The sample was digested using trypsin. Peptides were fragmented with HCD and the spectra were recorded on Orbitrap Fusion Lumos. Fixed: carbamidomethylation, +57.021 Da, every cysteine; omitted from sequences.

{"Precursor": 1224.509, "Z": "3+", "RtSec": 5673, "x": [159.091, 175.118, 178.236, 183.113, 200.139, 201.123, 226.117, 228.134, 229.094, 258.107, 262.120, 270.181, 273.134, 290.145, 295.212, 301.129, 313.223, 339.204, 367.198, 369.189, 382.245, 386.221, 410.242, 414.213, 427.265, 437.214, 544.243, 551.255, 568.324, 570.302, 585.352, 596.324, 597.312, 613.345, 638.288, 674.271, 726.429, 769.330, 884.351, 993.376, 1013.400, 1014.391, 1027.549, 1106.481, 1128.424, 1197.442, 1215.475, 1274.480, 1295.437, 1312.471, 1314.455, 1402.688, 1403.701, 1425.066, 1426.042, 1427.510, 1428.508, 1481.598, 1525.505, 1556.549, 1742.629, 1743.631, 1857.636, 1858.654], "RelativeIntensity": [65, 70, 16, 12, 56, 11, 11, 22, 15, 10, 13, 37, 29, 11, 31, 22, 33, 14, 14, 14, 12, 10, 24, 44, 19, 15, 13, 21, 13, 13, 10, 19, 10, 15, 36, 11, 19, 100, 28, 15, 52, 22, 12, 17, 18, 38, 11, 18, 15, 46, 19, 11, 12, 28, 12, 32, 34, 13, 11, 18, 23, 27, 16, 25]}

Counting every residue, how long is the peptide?
It contains 29 residues.

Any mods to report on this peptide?
Modified: yes (phosphorylation on S20).

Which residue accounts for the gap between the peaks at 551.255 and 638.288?
With a residue mass of 87.032, serine (S) matches the gap of 87.033.

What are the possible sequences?
* AKLNWLSVDFNNWKDWEDDS(ph)DEDMSNFDR (prob. 99%)

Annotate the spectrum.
{"immonium W": 159.09, "y(1)": 175.12, "b(2)-NH3": 183.11, "b(2)": 200.14, "internal LS": 201.12, "internal LN": 228.13, "internal NN": 229.09, "internal FN": 262.12, "internal NW-CO": 273.13, "y(2)": 290.15, "b(3)-H2O": 295.21, "internal NW": 301.13, "b(3)": 313.22, "b(4)-NH3": 410.24, "internal LNW": 414.21, "b(4)": 427.27, "y(3)": 437.21, "y(4)": 551.26, "a(5)": 585.35, "b(5)-NH3": 596.32, "b(5)": 613.35, "y(5)": 638.29, "b(6)": 726.43, "y(6)": 769.33, "y(7)": 884.35, "y(16)-H3PO4^2": 993.38, "y(8)": 1013.40, "b(9)": 1027.55, "y(9)": 1128.42, "y(10)-H3PO4": 1197.44, "y(10)": 1295.44, "y(11)-H3PO4": 1312.47, "y(20)-NH3^2": 1314.46, "y(12)-H3PO4": 1427.51, "y(12)-H3PO4 iso1": 1428.51, "y(13)-H3PO4": 1556.55, "y(14)-H3PO4": 1742.63, "y(14)-H3PO4 iso1": 1743.63, "y(15)-H3PO4": 1857.64, "y(15)-H3PO4 iso1": 1858.65}

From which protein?
Prostaglandin E synthase 3 (Ptges3, Q9R0Q7), residues 94 to 122.

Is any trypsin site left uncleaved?
2 in total, after K2 and K14.

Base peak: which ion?
The ion y(6) accounts for m/z 769.330: the last 6 residues (MSNFDR), charge 1+.

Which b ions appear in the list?
b2, b3, b4, b5, b6 and b9.